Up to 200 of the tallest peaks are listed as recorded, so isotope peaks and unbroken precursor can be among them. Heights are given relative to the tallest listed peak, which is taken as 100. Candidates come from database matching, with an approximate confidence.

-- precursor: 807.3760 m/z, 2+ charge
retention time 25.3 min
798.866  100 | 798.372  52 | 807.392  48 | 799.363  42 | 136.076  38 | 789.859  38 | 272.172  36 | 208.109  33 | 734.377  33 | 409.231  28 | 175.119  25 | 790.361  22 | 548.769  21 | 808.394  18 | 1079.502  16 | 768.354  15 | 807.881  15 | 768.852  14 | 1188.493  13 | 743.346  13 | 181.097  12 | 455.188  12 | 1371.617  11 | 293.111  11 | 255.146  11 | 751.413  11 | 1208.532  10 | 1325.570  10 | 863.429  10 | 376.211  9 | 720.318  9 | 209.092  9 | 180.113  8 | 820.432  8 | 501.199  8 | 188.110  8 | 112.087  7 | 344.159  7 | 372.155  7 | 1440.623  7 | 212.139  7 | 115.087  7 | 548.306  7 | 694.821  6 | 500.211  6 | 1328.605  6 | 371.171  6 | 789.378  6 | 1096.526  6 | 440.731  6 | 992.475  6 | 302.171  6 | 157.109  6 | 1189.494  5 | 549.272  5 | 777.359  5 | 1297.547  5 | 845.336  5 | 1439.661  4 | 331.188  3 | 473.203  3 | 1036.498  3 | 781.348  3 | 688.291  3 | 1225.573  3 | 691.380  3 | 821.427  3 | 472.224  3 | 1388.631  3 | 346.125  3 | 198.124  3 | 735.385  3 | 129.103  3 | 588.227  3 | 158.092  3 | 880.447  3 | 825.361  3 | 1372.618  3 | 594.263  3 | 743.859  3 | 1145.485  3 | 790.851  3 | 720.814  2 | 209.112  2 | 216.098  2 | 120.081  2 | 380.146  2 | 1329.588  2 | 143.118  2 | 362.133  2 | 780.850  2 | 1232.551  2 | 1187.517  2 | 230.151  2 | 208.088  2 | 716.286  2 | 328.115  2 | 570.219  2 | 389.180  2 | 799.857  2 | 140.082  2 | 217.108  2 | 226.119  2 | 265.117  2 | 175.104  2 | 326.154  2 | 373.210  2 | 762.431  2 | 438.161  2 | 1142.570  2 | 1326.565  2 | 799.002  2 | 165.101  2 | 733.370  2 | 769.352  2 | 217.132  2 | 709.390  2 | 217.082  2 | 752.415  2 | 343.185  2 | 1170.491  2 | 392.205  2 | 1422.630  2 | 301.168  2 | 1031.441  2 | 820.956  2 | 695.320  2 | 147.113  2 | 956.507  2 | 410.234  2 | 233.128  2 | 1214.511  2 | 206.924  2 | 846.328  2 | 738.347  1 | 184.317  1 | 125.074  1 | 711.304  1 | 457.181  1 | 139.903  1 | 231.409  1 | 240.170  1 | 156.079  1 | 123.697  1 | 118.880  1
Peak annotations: {"175.119": "y1", "272.172": "y2", "409.231": "y3", "751.413": "y5", "880.447": "y6", "440.731": "y6^2+", "1096.526": "y8", "548.769": "y8^2+", "1225.573": "y9", "1388.631": "y10", "694.821": "y10^2+", "743.346": "y11^2+", "226.119": "b2", "389.180": "b3", "720.318": "b11^2+", "157.109": "y1-18", "158.092": "y1-17", "255.146": "y2-17", "392.205": "y3-17", "548.306": "y4-17", "734.377": "y5-17", "863.429": "y6-17", "992.475": "y7-17", "1079.502": "y8-17", "1208.532": "y9-17", "1371.617": "y10-17", "208.109": "b2-18", "209.092": "b2-17", "371.171": "b3-18", "372.155": "b3-17", "500.211": "b4-18", "501.199": "b4-17", "588.227": "b5-17", "716.286": "b6-18", "845.336": "b7-18", "846.328": "b7-17", "1187.517": "b9-18", "1188.493": "b9-17", "594.263": "b9-18^2+", "1325.570": "b10-17", "198.124": "a2", "798.372": "precursor-18^2+", "798.866": "precursor-17^2+", "217.082": "int. ES", "328.115": "int. ESE-18", "346.125": "int. ESE", "362.133": "int. YES-18", "380.146": "int. YES", "112.087": "immonium R-17", "136.076": "immonium Y", "209.112": "b2-18 isotope", "410.234": "y3 isotope", "549.272": "y8^2+ isotope", "695.320": "y10^2+ isotope", "720.814": "b11^2+ isotope", "735.385": "y5-17 isotope", "752.415": "y5 isotope", "799.363": "precursor-17^2+ isotope", "1189.494": "b9-17 isotope", "1326.565": "b10-17 isotope", "1372.618": "y10-17 isotope"}
Putative peptide: QPYESEEWRHPR - near certain
Modifications: none | Formula: C71H100N22O22 | Mass error: -0.5 ppm | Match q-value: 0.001 | Measured neutral mass: 1612.737 Da | Order not shown by the fragments: S5-E6, W8-R9

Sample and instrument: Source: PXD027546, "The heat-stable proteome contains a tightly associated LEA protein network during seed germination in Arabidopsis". The sample material stems from Arabidopsis thaliana. The study follows Arabidopsis seed germination over 72 hours, from dry seed through 24, 36, 48, 60 and 72 hours after imbibition. It focuses on the heat-stable proteome, including late embryogenesis abundant proteins, alongside primary metabolites. Three biological replicates per time point were used for proteomics. Recorded for this sample: strain: Col-0; genotype: wild type; extract: heat-stable protein fraction. Proteins were subjected to digestion with trypsin. Spectra were recorded on Q Exactive HF using HCD fragmentation.